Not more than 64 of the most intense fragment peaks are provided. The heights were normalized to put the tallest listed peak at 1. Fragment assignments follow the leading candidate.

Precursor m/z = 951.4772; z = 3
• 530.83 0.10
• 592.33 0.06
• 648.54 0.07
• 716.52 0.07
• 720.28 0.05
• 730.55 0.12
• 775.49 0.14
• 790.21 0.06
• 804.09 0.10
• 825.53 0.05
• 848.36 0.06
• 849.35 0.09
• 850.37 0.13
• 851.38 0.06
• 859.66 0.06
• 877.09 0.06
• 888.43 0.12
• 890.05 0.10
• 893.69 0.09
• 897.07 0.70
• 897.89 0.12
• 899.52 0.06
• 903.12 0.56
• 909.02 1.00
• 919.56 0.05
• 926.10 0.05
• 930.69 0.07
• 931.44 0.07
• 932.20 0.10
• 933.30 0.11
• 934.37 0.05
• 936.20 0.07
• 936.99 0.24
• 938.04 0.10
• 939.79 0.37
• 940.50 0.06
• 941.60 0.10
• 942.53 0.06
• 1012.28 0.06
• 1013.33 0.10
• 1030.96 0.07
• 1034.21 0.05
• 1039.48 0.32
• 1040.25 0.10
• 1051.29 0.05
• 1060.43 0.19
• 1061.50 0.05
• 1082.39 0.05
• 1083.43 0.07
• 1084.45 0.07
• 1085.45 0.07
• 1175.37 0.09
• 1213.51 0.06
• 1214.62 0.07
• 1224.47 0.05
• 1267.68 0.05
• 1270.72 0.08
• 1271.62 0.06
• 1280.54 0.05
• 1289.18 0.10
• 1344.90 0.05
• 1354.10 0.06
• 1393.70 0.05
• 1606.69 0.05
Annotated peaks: 1060.43 is y9+, 530.83 is y9++, 1175.37 is y10+ +D, 1393.70 is y12+ +FA, 1270.72 is y22++, 1082.39 is b9+, 730.55 is b12++ +TIY, 1606.69 is b13+ +F, 804.09 is b13++, 897.07 is b15++ +AD, 1039.48 is b18++ +VAD, 1289.18 is b22++, 903.12 is b23+++ +E, 775.49 is y6+ or y20-H2O+++, 1061.50 is y9+ isotope
Sequence: RRPTFYSSSTIYFADVADRETLEK, probability 99%
Elemental formula: C127H194N34O41 | Explained intensity: 36% | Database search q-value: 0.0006 | Taxon: Bemisia tabaci | Order not shown by the fragments: P3-S9, T10-Y12, V16-D18, R19-L22

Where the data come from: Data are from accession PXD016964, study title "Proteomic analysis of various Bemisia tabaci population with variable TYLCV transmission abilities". The sample derives from Bemisia tabaci. Experimental condition: material: whole adult insects; medium: cotton seedlings. Protein digestion was performed with trypsin. Mass spectrometer: LTQ Orbitrap Velos. The fragment scans are low resolution (about ±0.5 m/z).